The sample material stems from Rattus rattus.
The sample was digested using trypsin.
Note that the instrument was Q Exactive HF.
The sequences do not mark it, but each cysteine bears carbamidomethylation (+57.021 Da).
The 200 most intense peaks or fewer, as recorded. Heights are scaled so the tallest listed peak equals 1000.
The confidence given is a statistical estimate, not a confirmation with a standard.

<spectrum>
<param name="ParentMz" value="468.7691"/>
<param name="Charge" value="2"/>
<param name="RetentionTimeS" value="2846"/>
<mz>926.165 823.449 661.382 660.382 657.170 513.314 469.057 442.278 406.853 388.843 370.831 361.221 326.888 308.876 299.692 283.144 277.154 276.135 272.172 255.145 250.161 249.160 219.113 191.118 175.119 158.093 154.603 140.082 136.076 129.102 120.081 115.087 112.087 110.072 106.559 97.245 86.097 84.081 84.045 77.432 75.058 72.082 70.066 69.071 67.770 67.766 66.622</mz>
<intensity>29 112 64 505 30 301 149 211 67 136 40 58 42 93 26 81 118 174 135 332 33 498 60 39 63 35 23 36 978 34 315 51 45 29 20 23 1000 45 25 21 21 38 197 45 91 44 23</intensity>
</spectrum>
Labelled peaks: 86.10 Imm-L/I, 136.08 Imm-Y, 660.38 y6, 249.16 a2, 255.15 y2-NH3, 120.08 Imm-F, 513.31 y5, 442.28 y4, 70.07 Imm-P, 276.14 internal-FAG, 272.17 y2, 277.15 b2, 823.45 y7, 661.38 y6 M+1, 175.12 y1, 219.11 internal-FA, 112.09 Imm-R-NH3, 191.12 internal-FA-CO, 158.09 y1-NH3, 250.16 a2 M+1
ID: IYFAGLPR, almost certain
Formula: C46H69N11O10; Monoisotopic mass: 935.5229 Da; Error: +0.8 ppm; Explained intensity: 80%; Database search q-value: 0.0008